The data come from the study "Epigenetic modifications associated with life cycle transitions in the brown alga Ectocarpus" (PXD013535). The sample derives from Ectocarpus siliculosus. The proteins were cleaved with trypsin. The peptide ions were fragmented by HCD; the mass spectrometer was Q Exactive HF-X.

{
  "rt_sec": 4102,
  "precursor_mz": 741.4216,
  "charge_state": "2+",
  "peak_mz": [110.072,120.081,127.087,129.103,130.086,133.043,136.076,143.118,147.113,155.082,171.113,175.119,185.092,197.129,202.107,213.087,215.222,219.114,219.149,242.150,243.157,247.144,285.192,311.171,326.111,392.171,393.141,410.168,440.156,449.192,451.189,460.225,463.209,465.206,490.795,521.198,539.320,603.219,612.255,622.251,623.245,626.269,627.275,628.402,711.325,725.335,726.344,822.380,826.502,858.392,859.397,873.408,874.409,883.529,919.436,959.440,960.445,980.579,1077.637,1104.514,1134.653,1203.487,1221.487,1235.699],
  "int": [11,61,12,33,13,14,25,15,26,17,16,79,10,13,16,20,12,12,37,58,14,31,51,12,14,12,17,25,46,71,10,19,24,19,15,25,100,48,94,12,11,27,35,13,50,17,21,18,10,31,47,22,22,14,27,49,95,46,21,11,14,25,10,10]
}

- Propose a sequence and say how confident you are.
  VFTGPPGPTPASLLK
P(correct): 99%
Competing matches: n/a

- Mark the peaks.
  120.081 (imm(F)); 129.103 (y1-H2O); 130.086 (y1-NH3); 147.113 (y1); 219.149 (a2); 247.144 (b2); 490.795 (y10^2+); 539.320 (y11^2+); 628.402 (y6); 826.502 (y8); 883.529 (y9); 980.579 (y10); 1077.637 (y11); 1134.653 (y12); 1235.699 (y13)

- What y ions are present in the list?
  y1, y6, y8, y9, y10, y11, y12 and y13.